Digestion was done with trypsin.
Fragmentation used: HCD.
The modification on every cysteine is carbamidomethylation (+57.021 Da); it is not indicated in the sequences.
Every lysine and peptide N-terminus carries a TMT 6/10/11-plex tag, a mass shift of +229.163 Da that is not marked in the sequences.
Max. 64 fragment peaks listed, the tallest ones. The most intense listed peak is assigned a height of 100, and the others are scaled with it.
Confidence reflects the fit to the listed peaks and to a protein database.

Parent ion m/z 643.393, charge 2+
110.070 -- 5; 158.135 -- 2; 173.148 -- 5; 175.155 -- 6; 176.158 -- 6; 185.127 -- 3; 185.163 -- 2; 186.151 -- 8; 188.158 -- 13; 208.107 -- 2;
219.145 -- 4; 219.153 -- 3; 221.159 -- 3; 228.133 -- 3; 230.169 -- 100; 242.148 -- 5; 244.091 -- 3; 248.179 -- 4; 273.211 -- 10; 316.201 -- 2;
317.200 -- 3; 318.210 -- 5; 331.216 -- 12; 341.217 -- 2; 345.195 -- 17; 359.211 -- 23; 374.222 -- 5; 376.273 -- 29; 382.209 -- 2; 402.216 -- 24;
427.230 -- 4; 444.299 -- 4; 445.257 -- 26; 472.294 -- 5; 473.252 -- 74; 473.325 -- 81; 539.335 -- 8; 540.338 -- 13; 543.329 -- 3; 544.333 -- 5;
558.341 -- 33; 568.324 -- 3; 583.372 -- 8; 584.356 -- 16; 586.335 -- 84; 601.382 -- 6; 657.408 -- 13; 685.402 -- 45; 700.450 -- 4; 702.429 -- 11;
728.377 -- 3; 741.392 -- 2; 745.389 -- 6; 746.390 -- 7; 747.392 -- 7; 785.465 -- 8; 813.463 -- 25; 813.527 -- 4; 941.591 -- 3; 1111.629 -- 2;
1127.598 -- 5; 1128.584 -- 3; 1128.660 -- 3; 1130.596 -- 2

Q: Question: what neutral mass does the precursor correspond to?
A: (m/z − 1.00728) × 2 = 1284.771 Da.

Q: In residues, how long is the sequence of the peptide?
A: Length: 8 residues.

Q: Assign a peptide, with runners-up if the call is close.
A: DGALVQPK [firm]

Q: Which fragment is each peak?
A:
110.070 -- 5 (?); 158.135 -- 2 (?); 173.148 -- 5 (?); 175.155 -- 6 (?); 176.158 -- 6 (?); 185.127 -- 3 (internal AL); 185.163 -- 2 (?); 186.151 -- 8 (?); 188.158 -- 13 (?); 208.107 -- 2 (?);
219.145 -- 4 (?); 219.153 -- 3 (?); 221.159 -- 3 (?); 228.133 -- 3 (internal VQ); 230.169 -- 100 (cleaved tag); 242.148 -- 5 (internal GAL); 244.091 -- 3 (?); 248.179 -- 4 (?); 273.211 -- 10 (?); 316.201 -- 2 (?);
317.200 -- 3 (a1); 318.210 -- 5 (?); 331.216 -- 12 (?); 341.217 -- 2 (internal LVQ); 345.195 -- 17 (b1); 359.211 -- 23 (?); 374.222 -- 5 (a2); 376.273 -- 29 (y1); 382.209 -- 2 (?); 402.216 -- 24 (b2);
427.230 -- 4 (?); 444.299 -- 4 (?); 445.257 -- 26 (a3); 472.294 -- 5 (?); 473.252 -- 74 (b3); 473.325 -- 81 (y2); 539.335 -- 8 (?); 540.338 -- 13 (?); 543.329 -- 3 (?); 544.333 -- 5 (?);
558.341 -- 33 (a4); 568.324 -- 3 (b4-H2O); 583.372 -- 8 (y3-H2O); 584.356 -- 16 (y3-NH3); 586.335 -- 84 (b4); 601.382 -- 6 (y3); 657.408 -- 13 (a5); 685.402 -- 45 (b5); 700.450 -- 4 (y4); 702.429 -- 11 (?);
728.377 -- 3 (?); 741.392 -- 2 (?); 745.389 -- 6 (?); 746.390 -- 7 (?); 747.392 -- 7 (?); 785.465 -- 8 (a6); 813.463 -- 25 (b6); 813.527 -- 4 (y5); 941.591 -- 3 (y7); 1111.629 -- 2 (?);
1127.598 -- 5 (?); 1128.584 -- 3 (?); 1128.660 -- 3 (?); 1130.596 -- 2 (?)